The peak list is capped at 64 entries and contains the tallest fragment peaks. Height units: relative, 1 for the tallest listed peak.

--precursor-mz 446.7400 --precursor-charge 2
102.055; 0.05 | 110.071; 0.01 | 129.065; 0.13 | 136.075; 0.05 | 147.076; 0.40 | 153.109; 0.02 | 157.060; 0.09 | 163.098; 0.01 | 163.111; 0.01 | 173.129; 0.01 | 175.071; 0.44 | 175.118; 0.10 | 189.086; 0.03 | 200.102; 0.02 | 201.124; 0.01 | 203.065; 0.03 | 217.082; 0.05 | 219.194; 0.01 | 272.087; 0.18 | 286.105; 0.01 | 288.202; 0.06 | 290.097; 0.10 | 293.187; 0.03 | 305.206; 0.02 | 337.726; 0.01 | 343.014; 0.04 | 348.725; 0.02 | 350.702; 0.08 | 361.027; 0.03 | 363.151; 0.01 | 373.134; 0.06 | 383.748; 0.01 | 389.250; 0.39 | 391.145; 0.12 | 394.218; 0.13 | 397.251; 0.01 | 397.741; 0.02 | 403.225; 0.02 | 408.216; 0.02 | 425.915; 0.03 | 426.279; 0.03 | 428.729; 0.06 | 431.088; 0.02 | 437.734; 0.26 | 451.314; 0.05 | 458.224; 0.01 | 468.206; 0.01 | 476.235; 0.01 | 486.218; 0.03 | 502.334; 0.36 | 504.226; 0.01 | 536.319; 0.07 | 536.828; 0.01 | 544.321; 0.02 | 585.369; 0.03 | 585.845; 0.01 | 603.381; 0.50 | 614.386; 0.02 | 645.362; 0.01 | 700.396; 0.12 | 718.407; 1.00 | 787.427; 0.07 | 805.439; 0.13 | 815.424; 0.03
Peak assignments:
147.076,a2
157.060,b2-H2O
175.071,b2
175.118,y1
189.086,internal-DT-CO
203.065,internal-SD
217.082,internal-DT
272.087,b3-H2O
288.202,y2
290.097,b3
293.187,y5-H2O^2+
350.702,y6-H2O^2+
363.151,a4
373.134,b4-H2O
389.250,y3
391.145,b4
394.218,y7-H2O^2+
403.225,y7^2+
437.734,prec-H2O^2+
476.235,a5
486.218,b5-H2O
502.334,y4
504.226,b5
585.369,y5-H2O
603.381,y5
700.396,y6-H2O
718.407,y6
787.427,y7-H2O
805.439,y7
Best match: SSDTLTLR
ID confidence: 99%
Formula: C36H65N11O15 | Bond coverage: 7 of 7 | Measured neutral mass: 891.465 Da | Order taken from the database: none

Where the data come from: This sample is of Phaeodactylum tricornutum origin. The sample: material: cells. Enzymatic digestion was performed using trypsin. Instrument used: LTQ Orbitrap Velos.